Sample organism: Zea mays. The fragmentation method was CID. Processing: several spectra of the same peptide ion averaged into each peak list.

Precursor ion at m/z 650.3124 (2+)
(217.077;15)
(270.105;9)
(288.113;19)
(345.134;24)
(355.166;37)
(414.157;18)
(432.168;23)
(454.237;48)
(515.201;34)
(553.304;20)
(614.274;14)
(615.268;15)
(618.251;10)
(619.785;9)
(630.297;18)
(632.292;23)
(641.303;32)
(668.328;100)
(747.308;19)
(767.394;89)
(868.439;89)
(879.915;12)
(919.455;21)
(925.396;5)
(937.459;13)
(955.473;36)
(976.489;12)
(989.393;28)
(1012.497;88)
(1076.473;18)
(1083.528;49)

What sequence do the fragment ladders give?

Precursor neutral mass is 1298.610 Da (m/z 650.3124, charge state 2+).

y ladder from the C-terminus, baseline water + proton = 19.018:
y 355.166: +336.148 = a gap that this step does not resolve
y 454.237: +99.071 = V
y 553.304: +99.067 = V
y 668.328: +115.024 = D
y 767.394: +99.066 = V
y 868.439: +101.045 = T
y 955.473: +87.034 = S
y 1012.497: +57.024 = G
y 1083.528: +71.031 = A
The whole peptide (MH+) lies 216.09 above the last y ion, matching tentatively C + L/I, or D + T, or E + S, order unknown

From the N-terminus, the b series, with one proton (1.007) as its origin:
b2 217.077: +216.070 = tentatively D + T, or E + S, order unknown
b3 288.113: +71.036 = A
b4 345.134: +57.021 = G
b5 432.168: +87.034 = S
b7 632.292: +200.124 = tentatively L/I + S, or T + V, order unknown
b8 747.308: +115.016 = D

Together the steps give <216.070>AGSTVDVV<336.148>, with each open stretch written as its mass.

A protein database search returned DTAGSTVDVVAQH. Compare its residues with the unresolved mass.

DT accounts for the 216.070 gap (calc. 216.075).
AQH accounts for the 336.148 gap (calc. 336.155).
Calculated mass 1298.610 Da; observed 1298.610 Da.

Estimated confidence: 0.99
Fragment ions:
b2: 217.077
b3-H2O: 270.105
b3: 288.113
b4: 345.134
y3: 355.166
b5-H2O: 414.157
b5: 432.168
y4: 454.237
b6-H2O: 515.201
y5: 553.304
b7-H2O: 614.274
b7: 632.292
parent-H2O++: 641.303
y6: 668.328
b8: 747.308
y7: 767.394
y8: 868.439
y9-H2O: 937.459
y9: 955.473
y10: 1012.497
y11: 1083.528